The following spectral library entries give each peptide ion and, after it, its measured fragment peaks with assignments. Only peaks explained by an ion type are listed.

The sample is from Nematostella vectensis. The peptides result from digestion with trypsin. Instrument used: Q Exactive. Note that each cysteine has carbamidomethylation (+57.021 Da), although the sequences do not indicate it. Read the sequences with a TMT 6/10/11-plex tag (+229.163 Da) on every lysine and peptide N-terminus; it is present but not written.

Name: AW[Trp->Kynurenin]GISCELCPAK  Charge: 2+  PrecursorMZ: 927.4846
1) mz = 159.091 | I = 11 | annotation = immonium W
2) mz = 230.169 | I = 100 | annotation = whole tag
3) mz = 273.211 | I = 12 | annotation = a1
4) mz = 301.206 | I = 12 | annotation = b1
5) mz = 376.274 | I = 38 | annotation = y1
6) mz = 463.285 | I = 10 | annotation = a2
7) mz = 491.279 | I = 9 | annotation = b2
8) mz = 544.363 | I = 55 | annotation = y3
9) mz = 548.301 | I = 12 | annotation = b3
10) mz = 633.389 | I = 12 | annotation = a4
11) mz = 661.385 | I = 16 | annotation = b4
12) mz = 704.393 | I = 20 | annotation = y4
13) mz = 748.415 | I = 10 | annotation = b5
14) mz = 817.478 | I = 10 | annotation = y5
15) mz = 1037.487 | I = 24 | annotation = b7
16) mz = 1150.574 | I = 18 | annotation = b8
17) mz = 1193.582 | I = 15 | annotation = y8
18) mz = 1282.608 | I = 12 | annotation = a9
19) mz = 1310.603 | I = 23 | annotation = b9
20) mz = 1363.681 | I = 7 | annotation = y10
Confidence in the match: 90%